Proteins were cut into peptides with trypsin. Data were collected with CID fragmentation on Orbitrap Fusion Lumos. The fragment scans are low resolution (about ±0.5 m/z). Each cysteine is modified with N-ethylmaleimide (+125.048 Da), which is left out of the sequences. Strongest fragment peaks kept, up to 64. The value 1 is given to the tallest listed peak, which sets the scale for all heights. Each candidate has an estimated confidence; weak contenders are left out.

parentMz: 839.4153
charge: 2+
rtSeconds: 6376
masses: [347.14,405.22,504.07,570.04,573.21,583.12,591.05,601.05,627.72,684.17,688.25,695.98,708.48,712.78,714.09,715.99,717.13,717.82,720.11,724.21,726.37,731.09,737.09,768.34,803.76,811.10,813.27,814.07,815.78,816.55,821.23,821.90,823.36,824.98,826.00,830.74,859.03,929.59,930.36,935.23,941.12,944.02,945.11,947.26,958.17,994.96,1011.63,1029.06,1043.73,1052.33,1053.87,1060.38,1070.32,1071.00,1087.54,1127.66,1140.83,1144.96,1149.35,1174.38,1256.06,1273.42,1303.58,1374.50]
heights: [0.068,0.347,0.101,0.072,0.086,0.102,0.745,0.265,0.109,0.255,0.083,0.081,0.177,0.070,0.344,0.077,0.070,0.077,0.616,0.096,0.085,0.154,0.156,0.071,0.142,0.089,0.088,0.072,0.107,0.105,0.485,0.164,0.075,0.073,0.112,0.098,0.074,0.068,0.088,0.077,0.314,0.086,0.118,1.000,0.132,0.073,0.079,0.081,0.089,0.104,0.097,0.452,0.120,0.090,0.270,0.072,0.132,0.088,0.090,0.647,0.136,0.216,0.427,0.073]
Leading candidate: GFGLENLNLEWTER
P(correct): 0.99
Other possibilities: n/a
Molecular formula: C75H112N20O24; Precursor mass error: +0.1 ppm; Explained intensity: 56%; Cleavages seen: 9 of 13; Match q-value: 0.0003; Observed mass: 1676.816 Da
Fragment assignments:
a4+ 347.14
y3+ 405.22
b5+ 504.07
y4+ 591.05
b6-NH3+ 601.05
b7-NH3+ 714.09
y5+ 720.11
b7+ 731.09
y12++ 737.09
a9+ or y7-NH3+ 930.36
y7+ 947.26
b9+ 958.17
y8+ 1060.38
b10-NH3+ 1070.32
b10+ 1087.54
y9+ 1174.38
b11+ 1273.42
y10+ 1303.58
b12+ 1374.50